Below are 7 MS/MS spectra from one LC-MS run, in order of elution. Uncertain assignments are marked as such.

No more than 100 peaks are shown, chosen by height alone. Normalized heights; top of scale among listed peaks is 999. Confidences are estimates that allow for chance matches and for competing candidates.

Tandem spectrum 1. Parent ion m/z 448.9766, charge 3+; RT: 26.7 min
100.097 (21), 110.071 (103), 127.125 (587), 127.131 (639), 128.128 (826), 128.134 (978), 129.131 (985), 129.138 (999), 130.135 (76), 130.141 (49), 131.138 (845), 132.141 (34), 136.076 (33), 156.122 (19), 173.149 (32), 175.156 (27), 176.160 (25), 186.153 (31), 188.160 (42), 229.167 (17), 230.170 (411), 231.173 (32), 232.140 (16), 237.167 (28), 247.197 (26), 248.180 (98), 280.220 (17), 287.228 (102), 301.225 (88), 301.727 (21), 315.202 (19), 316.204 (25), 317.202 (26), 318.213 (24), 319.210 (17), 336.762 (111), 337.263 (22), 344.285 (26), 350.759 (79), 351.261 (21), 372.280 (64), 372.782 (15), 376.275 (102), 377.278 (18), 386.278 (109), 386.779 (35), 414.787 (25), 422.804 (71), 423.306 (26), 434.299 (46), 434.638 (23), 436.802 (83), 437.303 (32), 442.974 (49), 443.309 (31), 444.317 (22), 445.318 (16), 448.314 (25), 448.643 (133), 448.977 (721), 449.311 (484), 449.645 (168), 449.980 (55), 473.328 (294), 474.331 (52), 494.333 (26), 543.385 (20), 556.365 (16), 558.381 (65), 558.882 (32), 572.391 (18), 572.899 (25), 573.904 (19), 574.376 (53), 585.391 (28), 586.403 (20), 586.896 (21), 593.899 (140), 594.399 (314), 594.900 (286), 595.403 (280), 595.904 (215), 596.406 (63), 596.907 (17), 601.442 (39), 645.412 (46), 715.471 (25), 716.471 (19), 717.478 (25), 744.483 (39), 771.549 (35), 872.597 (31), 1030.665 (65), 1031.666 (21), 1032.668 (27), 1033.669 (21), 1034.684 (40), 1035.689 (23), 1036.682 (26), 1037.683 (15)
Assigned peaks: no ion series assigned
Possible peptides: no reliable match
Precursor neutral mass: 1343.908 Da

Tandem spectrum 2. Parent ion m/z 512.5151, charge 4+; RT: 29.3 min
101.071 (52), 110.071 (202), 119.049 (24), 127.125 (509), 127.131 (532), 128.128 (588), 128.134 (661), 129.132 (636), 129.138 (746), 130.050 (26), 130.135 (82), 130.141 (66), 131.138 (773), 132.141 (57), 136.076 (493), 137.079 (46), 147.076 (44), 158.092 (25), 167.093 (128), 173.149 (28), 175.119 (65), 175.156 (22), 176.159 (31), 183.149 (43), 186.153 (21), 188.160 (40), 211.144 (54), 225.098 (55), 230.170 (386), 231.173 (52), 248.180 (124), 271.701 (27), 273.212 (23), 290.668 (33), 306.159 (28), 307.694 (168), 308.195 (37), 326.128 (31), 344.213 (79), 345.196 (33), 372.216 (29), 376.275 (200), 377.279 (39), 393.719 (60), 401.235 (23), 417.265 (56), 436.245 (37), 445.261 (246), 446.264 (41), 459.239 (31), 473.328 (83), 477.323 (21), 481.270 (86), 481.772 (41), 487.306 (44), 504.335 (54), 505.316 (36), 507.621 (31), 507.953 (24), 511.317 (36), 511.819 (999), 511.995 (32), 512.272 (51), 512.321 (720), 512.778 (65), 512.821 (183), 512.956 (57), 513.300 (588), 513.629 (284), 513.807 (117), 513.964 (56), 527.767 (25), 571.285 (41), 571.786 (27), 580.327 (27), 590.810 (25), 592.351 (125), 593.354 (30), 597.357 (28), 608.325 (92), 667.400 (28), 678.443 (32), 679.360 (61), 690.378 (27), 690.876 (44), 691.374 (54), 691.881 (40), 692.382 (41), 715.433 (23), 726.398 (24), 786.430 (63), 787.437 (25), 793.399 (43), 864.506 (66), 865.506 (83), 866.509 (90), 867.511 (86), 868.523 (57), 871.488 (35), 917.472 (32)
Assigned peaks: no ion series assigned
Possible peptides: not identified
Precursor neutral mass: 2046.031 Da

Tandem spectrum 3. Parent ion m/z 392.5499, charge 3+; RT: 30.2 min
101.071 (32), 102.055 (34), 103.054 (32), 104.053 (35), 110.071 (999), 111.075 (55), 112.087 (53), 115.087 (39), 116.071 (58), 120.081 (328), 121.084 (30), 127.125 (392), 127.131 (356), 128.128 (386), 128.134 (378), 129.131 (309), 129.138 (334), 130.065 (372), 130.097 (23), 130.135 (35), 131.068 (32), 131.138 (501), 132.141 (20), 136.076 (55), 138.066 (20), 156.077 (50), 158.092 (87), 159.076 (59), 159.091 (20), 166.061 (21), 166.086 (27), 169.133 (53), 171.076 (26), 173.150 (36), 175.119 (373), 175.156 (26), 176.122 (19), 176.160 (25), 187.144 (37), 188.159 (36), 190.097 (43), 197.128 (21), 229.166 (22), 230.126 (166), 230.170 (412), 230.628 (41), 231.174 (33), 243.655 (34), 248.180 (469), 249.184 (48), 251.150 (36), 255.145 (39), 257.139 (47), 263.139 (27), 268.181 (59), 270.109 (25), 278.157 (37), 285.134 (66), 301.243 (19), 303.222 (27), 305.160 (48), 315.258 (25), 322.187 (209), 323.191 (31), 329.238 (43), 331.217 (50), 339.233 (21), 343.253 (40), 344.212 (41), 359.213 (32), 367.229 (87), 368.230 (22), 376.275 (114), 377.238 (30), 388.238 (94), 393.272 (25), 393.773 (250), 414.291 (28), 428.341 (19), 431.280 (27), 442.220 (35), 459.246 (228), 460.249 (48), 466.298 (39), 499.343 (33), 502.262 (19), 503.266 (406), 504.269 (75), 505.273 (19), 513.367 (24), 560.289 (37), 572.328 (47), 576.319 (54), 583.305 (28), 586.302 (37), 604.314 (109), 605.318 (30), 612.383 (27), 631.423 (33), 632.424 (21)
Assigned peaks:
y1 +R 175.12
y2 +F 322.19
y3 +H 459.25
y3++ 230.13
y4 +L 572.33
b1 +(tmt)-T 331.22
b2 +G 388.24
b3 +D 503.27
b4 +T 604.31
y1-NH3 158.09
y2-NH3 305.16
y3-NH3 442.22
y4-NH3++ 278.16
b4-H2O 586.30
a1 303.22
a4 576.32
int(LH) 251.15
int(HF-CO) 257.14
int(HF) 285.13
immonium H 110.07
immonium R-NH3 112.09
immonium F 120.08
whole tag 230.17
reporter ion 127.13
reporter ion 127.13
reporter ion 128.13
reporter ion 128.13
reporter ion 129.13
reporter ion 129.14
reporter ion 130.14
reporter ion 131.14
immonium H iso1 111.08
immonium F iso1 121.08
reporter ion iso1 132.14
y1 iso1 176.12
y3++ iso1 230.63
whole tag iso1 231.17
y2 iso1 323.19
y3 iso1 460.25
b3 iso1 504.27
b3 iso2 505.27
b4 iso1 605.32
Possible peptides:
1. (tmt)-TGDTLHFR, probability 0.95
PTMs: a TMT 6/10/11-plex tag on the N-terminus
Precursor mass error: -1.6 ppm
Matched intensity: 70%
Bond coverage: 7 of 7
Precursor neutral mass: 1174.628 Da
Residues whose order the peaks leave open: none

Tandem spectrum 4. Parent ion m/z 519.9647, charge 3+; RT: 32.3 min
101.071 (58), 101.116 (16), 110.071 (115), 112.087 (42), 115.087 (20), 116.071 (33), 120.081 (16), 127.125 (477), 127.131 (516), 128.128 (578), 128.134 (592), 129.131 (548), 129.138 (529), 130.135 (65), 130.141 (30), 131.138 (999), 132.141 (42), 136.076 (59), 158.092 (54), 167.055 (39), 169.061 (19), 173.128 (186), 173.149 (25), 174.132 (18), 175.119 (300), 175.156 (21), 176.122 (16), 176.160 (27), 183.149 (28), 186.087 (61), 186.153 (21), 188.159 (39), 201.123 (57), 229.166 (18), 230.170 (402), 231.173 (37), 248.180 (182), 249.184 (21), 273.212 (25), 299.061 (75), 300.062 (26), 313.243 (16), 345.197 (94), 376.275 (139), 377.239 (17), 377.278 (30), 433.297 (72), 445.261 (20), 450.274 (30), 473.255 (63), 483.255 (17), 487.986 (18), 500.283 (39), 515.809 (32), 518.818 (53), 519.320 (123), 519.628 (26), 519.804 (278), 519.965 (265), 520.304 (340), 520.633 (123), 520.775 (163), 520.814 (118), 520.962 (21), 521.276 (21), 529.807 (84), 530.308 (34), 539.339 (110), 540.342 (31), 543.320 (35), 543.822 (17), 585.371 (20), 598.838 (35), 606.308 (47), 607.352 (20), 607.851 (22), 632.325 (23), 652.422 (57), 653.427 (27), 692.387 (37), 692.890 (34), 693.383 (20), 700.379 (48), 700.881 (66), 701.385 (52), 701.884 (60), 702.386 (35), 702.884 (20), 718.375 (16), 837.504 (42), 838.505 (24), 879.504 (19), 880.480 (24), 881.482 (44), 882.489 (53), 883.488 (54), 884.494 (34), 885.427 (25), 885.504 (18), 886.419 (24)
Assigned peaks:
y1 +R 175.12
y4 +PLD 500.28
y7++ +PMK(tmt) 543.32
y8++ +Q 607.35
b1 +(tmt)-D 345.20
b2 +Q 473.26
b5++ +PMK(tmt) 529.81
b8++ +PLD 692.39
y1-NH3 158.09
y4-NH3 483.26
y8-NH3++ 598.84
a2 445.26
precursor+++ 519.97
immonium Q 101.07
immonium R-NH3 112.09
whole tag 230.17
reporter ion 127.13
reporter ion 127.13
reporter ion 128.13
reporter ion 128.13
reporter ion 129.13
reporter ion 129.14
reporter ion 130.14
reporter ion 130.14
reporter ion 131.14
reporter ion iso1 132.14
y1 iso1 176.12
whole tag iso1 231.17
precursor+++ iso1 520.30
b5++ iso1 530.31
y7++ iso1 543.82
y8++ iso1 607.85
b8++ iso1 692.89
Possible peptides:
1. (tmt)-DQPMK(tmt)PLDR, probability 0.65
Precursor neutral mass: 1556.872 Da

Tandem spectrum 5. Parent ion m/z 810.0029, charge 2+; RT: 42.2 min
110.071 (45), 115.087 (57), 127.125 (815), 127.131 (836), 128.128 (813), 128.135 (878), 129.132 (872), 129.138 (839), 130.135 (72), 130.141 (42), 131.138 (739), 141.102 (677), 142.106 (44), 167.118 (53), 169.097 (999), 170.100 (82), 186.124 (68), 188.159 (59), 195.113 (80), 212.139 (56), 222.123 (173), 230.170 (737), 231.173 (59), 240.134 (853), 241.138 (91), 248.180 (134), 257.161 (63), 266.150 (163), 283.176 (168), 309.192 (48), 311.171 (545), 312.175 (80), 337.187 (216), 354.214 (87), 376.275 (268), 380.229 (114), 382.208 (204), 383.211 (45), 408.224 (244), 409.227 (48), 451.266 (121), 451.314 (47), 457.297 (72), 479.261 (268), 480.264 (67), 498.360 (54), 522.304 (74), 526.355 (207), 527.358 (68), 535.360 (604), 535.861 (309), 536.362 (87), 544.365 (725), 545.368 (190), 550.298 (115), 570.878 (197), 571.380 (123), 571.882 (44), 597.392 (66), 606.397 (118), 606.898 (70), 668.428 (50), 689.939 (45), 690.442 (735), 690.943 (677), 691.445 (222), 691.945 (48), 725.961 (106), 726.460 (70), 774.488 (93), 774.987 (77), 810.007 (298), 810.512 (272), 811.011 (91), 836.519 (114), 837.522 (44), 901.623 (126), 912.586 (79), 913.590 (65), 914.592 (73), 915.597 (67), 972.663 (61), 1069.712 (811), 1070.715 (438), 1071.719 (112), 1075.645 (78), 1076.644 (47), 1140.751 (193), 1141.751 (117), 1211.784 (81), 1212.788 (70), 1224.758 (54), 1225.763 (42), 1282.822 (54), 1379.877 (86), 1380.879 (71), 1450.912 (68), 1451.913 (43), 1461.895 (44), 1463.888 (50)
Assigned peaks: no ion series assigned
Possible peptides: none found
Precursor neutral mass: 1617.991 Da

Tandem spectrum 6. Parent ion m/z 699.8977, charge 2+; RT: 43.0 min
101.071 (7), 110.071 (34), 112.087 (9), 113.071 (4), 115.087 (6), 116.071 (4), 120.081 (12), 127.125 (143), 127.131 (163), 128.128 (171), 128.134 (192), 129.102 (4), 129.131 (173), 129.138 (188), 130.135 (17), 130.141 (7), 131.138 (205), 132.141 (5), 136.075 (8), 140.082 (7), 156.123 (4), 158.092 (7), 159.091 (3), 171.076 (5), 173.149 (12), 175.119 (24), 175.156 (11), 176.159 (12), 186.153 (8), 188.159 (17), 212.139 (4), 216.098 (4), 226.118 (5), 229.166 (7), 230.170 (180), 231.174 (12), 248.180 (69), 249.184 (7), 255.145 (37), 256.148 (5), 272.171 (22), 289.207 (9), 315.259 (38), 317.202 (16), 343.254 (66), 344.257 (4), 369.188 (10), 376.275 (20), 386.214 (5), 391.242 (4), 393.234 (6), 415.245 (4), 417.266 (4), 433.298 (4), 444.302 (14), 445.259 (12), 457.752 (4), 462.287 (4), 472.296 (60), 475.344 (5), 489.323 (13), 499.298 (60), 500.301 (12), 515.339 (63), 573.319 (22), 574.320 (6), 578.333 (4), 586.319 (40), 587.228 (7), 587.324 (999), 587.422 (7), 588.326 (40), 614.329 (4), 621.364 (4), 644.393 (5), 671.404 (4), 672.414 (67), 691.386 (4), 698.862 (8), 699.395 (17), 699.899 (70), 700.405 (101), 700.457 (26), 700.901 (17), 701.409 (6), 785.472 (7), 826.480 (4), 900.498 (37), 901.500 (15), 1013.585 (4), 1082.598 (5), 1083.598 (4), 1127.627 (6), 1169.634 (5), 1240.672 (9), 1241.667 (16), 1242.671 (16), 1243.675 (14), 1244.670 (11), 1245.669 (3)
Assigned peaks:
y1 +R 175.12
y2 +P 272.17
y3 +N 386.21
y4 +I 499.30
y5 +D 614.33
y7 +VL 826.48
y9 +QQ 1082.60
b1 +(tmt)-S 317.20
b2 +Q 445.26
b3 +Q 573.32
b5 +VL 785.47
b6 +D 900.50
b7 +I 1013.59
b8 +N 1127.63
y1-NH3 158.09
y2-NH3 255.15
y3-NH3 369.19
a1 289.21
a2 417.27
precursor-NH3++ 691.39
precursor++ 699.90
immonium Q 101.07
immonium R-NH3 112.09
whole tag 230.17
reporter ion 127.13
reporter ion 127.13
reporter ion 128.13
reporter ion 128.13
reporter ion 129.13
reporter ion 129.14
reporter ion 130.14
reporter ion 130.14
reporter ion 131.14
reporter ion iso1 132.14
whole tag iso1 231.17
y2-NH3 iso1 256.15
y4 iso1 500.30
b3 iso1 574.32
precursor++ iso1 700.41
precursor++ iso2 700.90
precursor++ iso3 701.41
b6 iso1 901.50
y9 iso1 1083.60
Possible peptides:
1. (tmt)-SQQVLDINPR, probability 0.90
PTMs: a TMT 6/10/11-plex tag on the N-terminus
Precursor mass error: -1.5 ppm
Matched intensity: 52%
Bond coverage: 8 of 9
Precursor neutral mass: 1397.781 Da
Residues whose order the peaks leave open: V4-L5

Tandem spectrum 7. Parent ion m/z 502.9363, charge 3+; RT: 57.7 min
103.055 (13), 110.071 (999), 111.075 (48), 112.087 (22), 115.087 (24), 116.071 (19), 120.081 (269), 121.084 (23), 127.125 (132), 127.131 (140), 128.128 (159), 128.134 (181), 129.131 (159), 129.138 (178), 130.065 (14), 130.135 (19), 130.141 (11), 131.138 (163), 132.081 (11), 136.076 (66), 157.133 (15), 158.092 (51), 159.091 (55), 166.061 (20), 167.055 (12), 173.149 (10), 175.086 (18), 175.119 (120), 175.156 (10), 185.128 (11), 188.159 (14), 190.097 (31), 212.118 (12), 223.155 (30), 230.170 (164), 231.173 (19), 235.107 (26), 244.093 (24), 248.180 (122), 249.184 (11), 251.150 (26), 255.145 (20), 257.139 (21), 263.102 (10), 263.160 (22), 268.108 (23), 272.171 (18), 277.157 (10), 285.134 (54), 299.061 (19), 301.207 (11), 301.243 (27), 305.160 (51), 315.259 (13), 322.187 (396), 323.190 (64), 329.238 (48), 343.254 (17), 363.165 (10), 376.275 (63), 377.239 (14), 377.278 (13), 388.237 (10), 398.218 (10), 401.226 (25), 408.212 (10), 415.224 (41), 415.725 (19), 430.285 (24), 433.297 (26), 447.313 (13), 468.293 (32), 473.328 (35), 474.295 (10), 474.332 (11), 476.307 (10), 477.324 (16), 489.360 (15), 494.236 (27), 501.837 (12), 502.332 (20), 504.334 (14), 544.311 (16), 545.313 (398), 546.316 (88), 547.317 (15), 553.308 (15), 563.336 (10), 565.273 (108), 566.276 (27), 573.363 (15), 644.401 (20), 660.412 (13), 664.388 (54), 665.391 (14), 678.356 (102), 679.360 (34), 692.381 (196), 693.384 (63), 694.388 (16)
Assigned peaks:
y1 +R 175.12
y2 +F 322.19
y4 +GD 494.24
y5 +A 565.27
y6 +L 678.36
y7++ +H 408.21
b1 +(tmt)-V 329.24
b2 +T 430.29
b3 +D 545.31
b4 +F 692.38
b5++ +H 415.22
y1-NH3 158.09
y2-NH3 305.16
a1 301.24
a4 664.39
int(LA-CO) 157.13
int(LA) 185.13
int(HL-CO) 223.16
int(DF-CO) 235.11
int(AGD) 244.09
int(HL) 251.15
int(FH-CO) 257.14
int(DF) 263.10
int(FH) 285.13
int(FHL) 398.22
immonium H 110.07
immonium R-NH3 112.09
immonium F 120.08
whole tag 230.17
reporter ion 127.13
reporter ion 127.13
reporter ion 128.13
reporter ion 128.13
reporter ion 129.13
reporter ion 129.14
reporter ion 130.14
reporter ion 130.14
reporter ion 131.14
immonium H iso1 111.08
immonium F iso1 121.08
whole tag iso1 231.17
y2 iso1 323.19
b5++ iso1 415.73
b3 iso1 546.32
b3 iso2 547.32
y5 iso1 566.28
a4 iso1 665.39
y6 iso1 679.36
b4 iso1 693.38
b4 iso2 694.39
Possible peptides:
1. (tmt)-VTDFHLAGDFR, probability 0.98
PTMs: a TMT 6/10/11-plex tag on the N-terminus
Precursor mass error: +2.7 ppm
Matched intensity: 82%
Bond coverage: 9 of 10
Taxon: Oreochromis niloticus
Precursor neutral mass: 1505.787 Da
Residues whose order the peaks leave open: G8-D9

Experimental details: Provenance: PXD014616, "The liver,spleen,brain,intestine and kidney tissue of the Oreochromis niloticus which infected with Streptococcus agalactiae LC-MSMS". The sample originates from Oreochromis niloticus niloticus. Tissue lysis in urea/SDS, reduction, alkylation, trypsin digestion, TMT labelling, pooling, high-pH reversed-phase fractionation, then nanoLC C18 with Q Exactive MS/MS (m/z 350-1300). Recorded for this sample: fraction: 10. Peptides were produced with trypsin as the protease. For these measurements the instrument was Q Exactive and fragmentation was done by HCD.